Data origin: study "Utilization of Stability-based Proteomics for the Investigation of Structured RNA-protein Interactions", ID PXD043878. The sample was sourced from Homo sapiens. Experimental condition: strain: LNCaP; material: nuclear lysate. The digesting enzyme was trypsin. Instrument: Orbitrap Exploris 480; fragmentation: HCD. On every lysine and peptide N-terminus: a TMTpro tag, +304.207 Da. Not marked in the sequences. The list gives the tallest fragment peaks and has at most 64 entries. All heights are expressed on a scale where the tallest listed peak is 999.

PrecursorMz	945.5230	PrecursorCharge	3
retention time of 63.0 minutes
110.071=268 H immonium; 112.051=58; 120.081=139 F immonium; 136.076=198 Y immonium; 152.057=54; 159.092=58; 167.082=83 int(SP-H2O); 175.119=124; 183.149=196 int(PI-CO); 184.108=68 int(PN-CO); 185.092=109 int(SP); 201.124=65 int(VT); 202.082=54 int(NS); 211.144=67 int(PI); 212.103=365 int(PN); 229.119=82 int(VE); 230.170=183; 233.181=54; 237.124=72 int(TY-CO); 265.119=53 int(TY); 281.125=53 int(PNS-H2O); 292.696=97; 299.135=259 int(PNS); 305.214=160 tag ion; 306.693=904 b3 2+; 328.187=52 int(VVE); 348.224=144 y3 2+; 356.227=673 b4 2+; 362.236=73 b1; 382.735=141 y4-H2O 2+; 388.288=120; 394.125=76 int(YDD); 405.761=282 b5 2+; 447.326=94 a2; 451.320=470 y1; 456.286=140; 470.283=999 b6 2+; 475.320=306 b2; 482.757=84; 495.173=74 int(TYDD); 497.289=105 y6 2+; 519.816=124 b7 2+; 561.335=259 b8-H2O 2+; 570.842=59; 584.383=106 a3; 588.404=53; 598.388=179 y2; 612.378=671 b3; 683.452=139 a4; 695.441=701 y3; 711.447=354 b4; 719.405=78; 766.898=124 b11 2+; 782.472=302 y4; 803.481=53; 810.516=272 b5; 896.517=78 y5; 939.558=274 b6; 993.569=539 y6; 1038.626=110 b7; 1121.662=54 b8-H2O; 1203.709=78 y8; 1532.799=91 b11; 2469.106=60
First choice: GLHVVEVTYDDVPIPNSPFK
Est. probability: 99%
Elemental formula: C119[13C]14H206N26[15N]4O37 | Calculated mass: 2833.5511 Da | Explained intensity: 90% | Bond coverage: 15 of 19 | Species: Homo sapiens | Residues whose order the peaks leave open: T8-D11, P13-I14